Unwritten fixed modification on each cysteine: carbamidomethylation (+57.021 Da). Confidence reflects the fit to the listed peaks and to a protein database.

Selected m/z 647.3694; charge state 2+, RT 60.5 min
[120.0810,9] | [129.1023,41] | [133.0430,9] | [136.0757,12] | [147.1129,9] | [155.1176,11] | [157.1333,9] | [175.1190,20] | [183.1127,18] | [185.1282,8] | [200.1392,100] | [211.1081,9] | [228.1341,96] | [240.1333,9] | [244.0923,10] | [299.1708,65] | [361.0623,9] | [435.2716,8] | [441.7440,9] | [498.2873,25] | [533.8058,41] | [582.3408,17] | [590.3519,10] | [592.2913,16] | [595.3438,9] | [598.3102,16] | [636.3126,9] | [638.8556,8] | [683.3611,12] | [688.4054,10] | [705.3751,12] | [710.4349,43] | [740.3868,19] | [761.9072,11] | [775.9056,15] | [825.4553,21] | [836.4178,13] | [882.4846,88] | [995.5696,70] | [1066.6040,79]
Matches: {"NLALGDKFFLR": "confident"}
PTMs: none | Backbone bonds with an ion: 9 of 10 | Protein match: Myosin-binding protein H (Mybph, P70402) | Neutral mass: 1292.724 Da
Fragment matches: 175.12 [y1] | 435.27 [y3] | 582.34 [y4] | 710.43 [y5] | 825.46 [y6] | 882.48 [y7] | 441.74 [y7²⁺] | 995.57 [y8] | 498.29 [y8²⁺] | 1066.60 [y9] | 533.81 [y9²⁺] | 590.35 [y10²⁺] | 228.13 [b2] | 299.17 [b3] | 211.11 [b2-NH3] | 200.14 [a2] | 638.86 [prec-NH3²⁺] | 157.13 [internal LA-CO] | 185.13 [internal LA] | 120.08 [F immonium]

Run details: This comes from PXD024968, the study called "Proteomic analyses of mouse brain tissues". Organism(s): Mus musculus. The digestion used trypsin. Instrument = Q Exactive HF; fragmentation = HCD.